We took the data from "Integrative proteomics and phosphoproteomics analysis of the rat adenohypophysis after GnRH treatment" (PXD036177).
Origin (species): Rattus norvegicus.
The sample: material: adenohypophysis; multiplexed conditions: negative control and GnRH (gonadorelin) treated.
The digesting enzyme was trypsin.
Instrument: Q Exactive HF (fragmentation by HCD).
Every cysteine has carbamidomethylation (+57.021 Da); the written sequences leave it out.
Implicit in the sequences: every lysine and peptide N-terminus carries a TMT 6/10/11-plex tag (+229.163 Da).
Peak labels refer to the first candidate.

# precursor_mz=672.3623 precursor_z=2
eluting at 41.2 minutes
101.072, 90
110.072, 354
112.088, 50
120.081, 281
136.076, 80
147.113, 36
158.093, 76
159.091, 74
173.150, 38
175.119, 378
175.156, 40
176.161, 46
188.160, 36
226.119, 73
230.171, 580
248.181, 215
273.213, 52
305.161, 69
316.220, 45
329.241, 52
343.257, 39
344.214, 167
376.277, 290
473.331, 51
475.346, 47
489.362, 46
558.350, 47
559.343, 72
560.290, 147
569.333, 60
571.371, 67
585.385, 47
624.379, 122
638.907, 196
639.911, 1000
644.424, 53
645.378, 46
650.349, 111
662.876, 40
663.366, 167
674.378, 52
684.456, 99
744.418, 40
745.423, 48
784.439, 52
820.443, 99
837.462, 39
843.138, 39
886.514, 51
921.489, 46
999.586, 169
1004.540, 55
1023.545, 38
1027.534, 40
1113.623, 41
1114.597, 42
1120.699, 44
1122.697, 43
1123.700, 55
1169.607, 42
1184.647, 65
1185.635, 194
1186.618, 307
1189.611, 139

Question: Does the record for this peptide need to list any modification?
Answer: The answer is no.

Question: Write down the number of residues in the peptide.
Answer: 9 residues.

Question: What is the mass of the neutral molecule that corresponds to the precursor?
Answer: Take the m/z, subtract 1.00728, multiply what remains by 2, and you get 1342.710 Da.

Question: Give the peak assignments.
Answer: y1 175.119; y6 784.439; y8 1027.534; b3 560.290; b5 820.443; b6 921.489; b8 1169.607; y1-NH3 158.093; y2-NH3 305.161; imm. R-NH3 112.088; imm. F 120.081; tag ion 230.171

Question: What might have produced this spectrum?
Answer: SNELFTTFR, probability 0.99

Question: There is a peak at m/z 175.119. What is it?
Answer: The ion y1 gives the peak at m/z 175.119; it corresponds to the last residue (R), charge 1+.

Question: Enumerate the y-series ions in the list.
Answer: y1, y6 and y8.

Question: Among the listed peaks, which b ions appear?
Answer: b3, b5, b6 and b8.